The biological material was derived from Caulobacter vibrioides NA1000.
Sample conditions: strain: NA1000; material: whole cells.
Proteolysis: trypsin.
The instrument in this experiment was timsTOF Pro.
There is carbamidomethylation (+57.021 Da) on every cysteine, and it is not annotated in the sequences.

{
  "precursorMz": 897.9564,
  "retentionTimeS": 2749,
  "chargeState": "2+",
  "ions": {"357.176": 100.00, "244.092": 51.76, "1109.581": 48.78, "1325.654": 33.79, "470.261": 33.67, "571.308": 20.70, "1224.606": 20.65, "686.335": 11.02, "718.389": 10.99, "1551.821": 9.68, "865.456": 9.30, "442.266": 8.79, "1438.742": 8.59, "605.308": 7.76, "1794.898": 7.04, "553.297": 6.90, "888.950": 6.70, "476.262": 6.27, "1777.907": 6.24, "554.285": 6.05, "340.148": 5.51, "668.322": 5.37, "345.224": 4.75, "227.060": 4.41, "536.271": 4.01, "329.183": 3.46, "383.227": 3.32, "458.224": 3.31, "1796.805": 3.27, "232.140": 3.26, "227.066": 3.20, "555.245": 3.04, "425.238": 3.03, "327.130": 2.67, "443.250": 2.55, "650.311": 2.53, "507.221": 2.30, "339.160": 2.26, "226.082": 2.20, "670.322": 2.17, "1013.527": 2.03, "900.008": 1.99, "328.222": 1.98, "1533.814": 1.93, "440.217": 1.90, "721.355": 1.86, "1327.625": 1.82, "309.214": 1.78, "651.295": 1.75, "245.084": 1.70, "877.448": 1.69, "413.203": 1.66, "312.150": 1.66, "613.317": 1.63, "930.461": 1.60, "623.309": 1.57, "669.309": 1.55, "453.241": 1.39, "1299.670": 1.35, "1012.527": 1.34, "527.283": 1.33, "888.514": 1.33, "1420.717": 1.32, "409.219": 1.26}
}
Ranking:
- DQLITDPFFLEMIGR [99%]
Chemical formula: C82H127N19O24S; Monoisotopic mass: 1793.9022 Da; Mass error: -2.2 ppm; Bonds covered: 12 of 14; From protein: LacI-family transcriptional regulator SucR (CCNA_01195, A0A0H3C7J3); Protein positions: 84-98; Precursor neutral mass: 1793.898 Da
Fragment matches: 226.082 = b2-H2O | 227.066 = b2-NH3 | 232.140 = y2 | 244.092 = b2 | 328.222 = int(LIT) | 329.183 = a3 | 340.148 = b3-NH3 | 345.224 = y3 | 357.176 = b3 | 442.266 = a4 | 443.250 = int(LITD) | 470.261 = b4 | 476.262 = y4 | 507.221 = int(DPFF) | 553.297 = b5-H2O | 554.285 = b5-NH3 | 571.308 = b5 | 605.308 = y5 | 668.322 = b6-H2O | 669.309 = b6-NH3 | 686.335 = b6 | 718.389 = y6 | 865.456 = y7 | 888.950 = precursor-H2O++ | 930.461 = b8 | 1012.527 = y8 | 1109.581 = y9 | 1224.606 = y10 | 1325.654 = y11 | 1420.717 = y12-H2O | 1438.742 = y12 | 1533.814 = y13-H2O | 1551.821 = y13 | 1794.898 = precursor